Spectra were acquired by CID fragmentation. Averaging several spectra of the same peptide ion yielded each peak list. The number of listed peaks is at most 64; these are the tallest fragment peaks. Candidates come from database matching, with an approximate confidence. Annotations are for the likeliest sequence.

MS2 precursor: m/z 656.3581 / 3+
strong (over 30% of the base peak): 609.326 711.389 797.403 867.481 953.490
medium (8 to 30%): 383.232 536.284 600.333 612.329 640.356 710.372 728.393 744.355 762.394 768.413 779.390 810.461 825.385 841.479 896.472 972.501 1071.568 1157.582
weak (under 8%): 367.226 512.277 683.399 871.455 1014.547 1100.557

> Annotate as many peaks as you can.
367.226 PVAV internal
383.232 y3
512.277 y4
536.284 b11(2+)
609.326 y5
640.356 b6
683.399 a7
710.372 y6
711.389 b7
779.390 y7-18
797.403 y7
810.461 b8
867.481 b9
896.472 y8
953.490 y9
1014.547 b10
1071.568 b11
1100.557 y10
1157.582 y11

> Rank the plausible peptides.
1) VTDKPVAVGFGVSTPEHVK, probability 99%

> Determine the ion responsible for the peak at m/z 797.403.
m/z 797.403: y7, the last 7 residues (STPEHVK), charge 1+.

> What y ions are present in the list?
y3, y4, y5, y6, y7, y8, y9, y10 and y11.